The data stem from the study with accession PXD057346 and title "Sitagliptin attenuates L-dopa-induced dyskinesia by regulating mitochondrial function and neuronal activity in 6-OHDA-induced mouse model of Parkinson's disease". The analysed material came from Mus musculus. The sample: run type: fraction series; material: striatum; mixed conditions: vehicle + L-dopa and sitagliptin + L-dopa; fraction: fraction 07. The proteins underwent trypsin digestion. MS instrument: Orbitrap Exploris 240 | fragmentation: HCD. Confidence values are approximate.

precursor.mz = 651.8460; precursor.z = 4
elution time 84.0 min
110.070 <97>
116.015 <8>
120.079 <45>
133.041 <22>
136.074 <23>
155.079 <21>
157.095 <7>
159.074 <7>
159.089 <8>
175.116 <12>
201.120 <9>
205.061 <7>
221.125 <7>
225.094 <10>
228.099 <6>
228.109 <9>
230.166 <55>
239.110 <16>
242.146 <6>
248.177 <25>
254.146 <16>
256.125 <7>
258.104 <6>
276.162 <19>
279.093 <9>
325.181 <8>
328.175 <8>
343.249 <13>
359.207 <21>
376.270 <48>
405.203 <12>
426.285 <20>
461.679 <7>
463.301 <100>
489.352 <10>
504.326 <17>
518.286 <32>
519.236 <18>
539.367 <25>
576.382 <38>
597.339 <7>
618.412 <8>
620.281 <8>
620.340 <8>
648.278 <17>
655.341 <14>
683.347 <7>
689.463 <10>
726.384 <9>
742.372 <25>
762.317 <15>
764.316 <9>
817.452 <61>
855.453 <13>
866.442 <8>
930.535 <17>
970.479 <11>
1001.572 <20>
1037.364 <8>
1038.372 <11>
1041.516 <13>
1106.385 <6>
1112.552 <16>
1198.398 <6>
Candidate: (tmt)-LT(-h2o)LYDIAHTPGVAADLSHIETR
Probability: 90%
Alternative assignments: nothing close
PTMs: a TMT 6/10/11-plex tag on the N-terminus and dehydration on T2
Formula: C114[13C]4H187N30[15N]O35
Backbone bonds with an ion: 17 of 21
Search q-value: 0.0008
Neutral mass: 2603.355 Da
Stretches of unproven order: Y4-D5, H8-T9, P10-V12
What each peak is: imm(H) at 110.070, imm(Y) at 136.074, int(PG) at 155.079, int(GV) at 157.095, y1 at 175.116, int(LS) at 201.120, int(SH) at 225.094, intact tag at 230.166, int(HT) at 239.110, int(VAA) at 242.146, int(PGV) at 254.146, int(TPG) at 256.125, int(AAD) at 258.104, y2 at 276.162, int(YD) at 279.093, int(PGVA) at 325.181, y5++ at 328.175, b1 at 343.249, y3 at 405.203, b2 at 426.285, y4 at 518.286, b3 at 539.367, b9++ at 620.340, y5 at 655.341, y13++ at 683.347, y6 at 742.372, b5 at 817.452, y7 at 855.453, b6 at 930.535, y8 at 970.479, b7 at 1001.572, y9 at 1041.516, y10 at 1112.552